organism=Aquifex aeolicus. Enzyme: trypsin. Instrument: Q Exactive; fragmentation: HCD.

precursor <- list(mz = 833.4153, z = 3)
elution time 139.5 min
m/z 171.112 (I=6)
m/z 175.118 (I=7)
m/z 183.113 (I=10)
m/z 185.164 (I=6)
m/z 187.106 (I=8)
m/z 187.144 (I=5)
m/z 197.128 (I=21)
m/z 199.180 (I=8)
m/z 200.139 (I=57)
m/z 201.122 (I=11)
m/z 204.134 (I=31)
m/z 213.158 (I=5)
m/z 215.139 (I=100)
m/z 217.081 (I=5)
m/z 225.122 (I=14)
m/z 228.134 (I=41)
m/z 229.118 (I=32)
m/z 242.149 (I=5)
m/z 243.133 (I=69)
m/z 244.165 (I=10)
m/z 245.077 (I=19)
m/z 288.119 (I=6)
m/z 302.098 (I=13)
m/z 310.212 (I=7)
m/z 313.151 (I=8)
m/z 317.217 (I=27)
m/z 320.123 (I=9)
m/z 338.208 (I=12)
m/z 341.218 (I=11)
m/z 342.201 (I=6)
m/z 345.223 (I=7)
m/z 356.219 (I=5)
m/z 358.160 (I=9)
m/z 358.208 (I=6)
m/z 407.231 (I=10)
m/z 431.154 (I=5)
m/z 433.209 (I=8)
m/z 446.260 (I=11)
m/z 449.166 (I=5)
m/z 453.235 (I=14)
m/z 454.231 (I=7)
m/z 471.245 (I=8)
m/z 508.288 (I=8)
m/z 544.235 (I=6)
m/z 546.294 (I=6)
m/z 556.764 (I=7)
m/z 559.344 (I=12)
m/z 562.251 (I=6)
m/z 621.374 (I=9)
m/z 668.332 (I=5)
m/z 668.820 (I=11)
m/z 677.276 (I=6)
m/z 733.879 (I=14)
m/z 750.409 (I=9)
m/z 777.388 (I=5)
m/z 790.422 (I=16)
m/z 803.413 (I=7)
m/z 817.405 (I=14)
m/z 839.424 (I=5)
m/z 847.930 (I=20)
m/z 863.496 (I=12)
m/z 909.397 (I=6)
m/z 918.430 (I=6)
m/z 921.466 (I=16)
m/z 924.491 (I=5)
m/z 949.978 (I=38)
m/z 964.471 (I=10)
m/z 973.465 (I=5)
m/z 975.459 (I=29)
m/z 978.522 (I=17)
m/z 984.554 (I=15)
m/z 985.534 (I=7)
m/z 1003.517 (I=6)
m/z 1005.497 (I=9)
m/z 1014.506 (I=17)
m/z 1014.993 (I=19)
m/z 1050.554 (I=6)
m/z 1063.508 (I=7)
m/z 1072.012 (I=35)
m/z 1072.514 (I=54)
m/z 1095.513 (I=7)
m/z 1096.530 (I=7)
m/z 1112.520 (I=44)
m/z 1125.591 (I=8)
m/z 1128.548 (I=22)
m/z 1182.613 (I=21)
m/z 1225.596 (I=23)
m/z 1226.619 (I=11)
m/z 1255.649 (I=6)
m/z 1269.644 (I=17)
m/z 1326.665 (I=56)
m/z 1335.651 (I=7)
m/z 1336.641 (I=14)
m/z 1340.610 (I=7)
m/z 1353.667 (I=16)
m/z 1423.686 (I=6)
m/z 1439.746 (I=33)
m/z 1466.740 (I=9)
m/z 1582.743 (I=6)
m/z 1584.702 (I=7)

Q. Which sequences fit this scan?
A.
1) ELLDEGFDLIQLHGDEDIELGK, 0.99

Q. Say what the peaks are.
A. [(171.112, "internal LG"), (187.106, "y2-NH3+"), (201.122, "internal LD-CO"), (204.134, "y2+"), (215.139, "a2+"), (217.081, "internal DE-CO"), (225.122, "b2-H2O+"), (229.118, "internal LD"), (242.149, "internal IQ"), (243.133, "b2+"), (245.077, "internal DE"), (302.098, "internal DEG"), (317.217, "y3+"), (320.123, "internal GFD"), (338.208, "b3-H2O+"), (342.201, "internal LLD"), (356.219, "b3+"), (358.160, "internal LDE"), (433.209, "internal GFDL"), (446.260, "y4+"), (449.166, "internal DEGF"), (453.235, "b4-H2O+"), (471.245, "b4+"), (556.764, "y10++"), (559.344, "y5+"), (668.332, "y12-H2O++"), (668.820, "y12-NH3++"), (733.879, "y13++"), (790.422, "y14++"), (803.413, "y7+"), (847.930, "y15++"), (918.430, "y8+"), (921.466, "y16++"), (949.978, "y17++"), (975.459, "y9+"), (1005.497, "y18-H2O++"), (1014.506, "y18++"), (1063.508, "y19-NH3++"), (1072.012, "y19++"), (1072.514, "y19++ M+1"), (1112.520, "y10+"), (1128.548, "y20++"), (1225.596, "y11+"), (1335.651, "y12-H2O+"), (1336.641, "y12-NH3+"), (1353.667, "y12+"), (1466.740, "y13+")]

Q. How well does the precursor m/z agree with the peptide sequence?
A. The mass error is +0.7 ppm, as the calculated m/z is 833.4147.

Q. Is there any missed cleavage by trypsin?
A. Missed cleavages: none.

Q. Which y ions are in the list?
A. y2, y3, y4, y5, y7, y8, y9, y10, y11, y12, y13, y14, y15, y16, y17, y18, y19 and y20.